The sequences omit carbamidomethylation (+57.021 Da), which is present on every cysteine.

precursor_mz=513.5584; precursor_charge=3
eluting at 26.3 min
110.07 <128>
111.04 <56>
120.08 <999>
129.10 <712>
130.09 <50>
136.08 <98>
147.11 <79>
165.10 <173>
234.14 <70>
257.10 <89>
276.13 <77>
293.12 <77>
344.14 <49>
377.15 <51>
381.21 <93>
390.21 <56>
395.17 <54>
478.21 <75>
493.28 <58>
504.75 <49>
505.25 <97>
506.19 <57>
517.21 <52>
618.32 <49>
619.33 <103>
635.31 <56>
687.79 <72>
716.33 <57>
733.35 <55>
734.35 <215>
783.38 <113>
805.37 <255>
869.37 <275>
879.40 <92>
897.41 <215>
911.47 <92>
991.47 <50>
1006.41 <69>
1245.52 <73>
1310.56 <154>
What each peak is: 147.11 [y1] | 234.14 [y2] | 381.21 [y3] | 869.37 [y7] | 276.13 [b2] | 129.10 [y1-H2O] | 130.09 [y1-NH3] | 805.37 [y7-CH4SO] | 1245.52 [y10-H2O] | 377.15 [int. EQH-H2O] | 395.17 [int. EQH] | 120.08 [F immonium]
First choice: FQEQHPEM(ox)DFSK
Posterior probability: 99%
Next best: n/a
PTMs: oxidation on M8
Chemical formula: C67H95N17O23S
Error: +1.7 ppm
Bond coverage: 5 of 11
From protein: Nuclear movement protein nudC (SMACR_05775, A0A8S8ZL94)
Protein positions: 177-188
Protein's organism: Sordaria macrospora
Measured neutral mass: 1537.653 Da

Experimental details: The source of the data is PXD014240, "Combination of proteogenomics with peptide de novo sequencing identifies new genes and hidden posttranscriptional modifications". Organism(s): Sordaria macrospora. Conditions of this sample: strain: R19027 (wild type); genotype: wild type; genome: PRJNA391581; material: mycelium; time: 7 days; medium: BMM liquid medium; method: trypsin digestion, pH 8. Proteolytic enzyme: trypsin.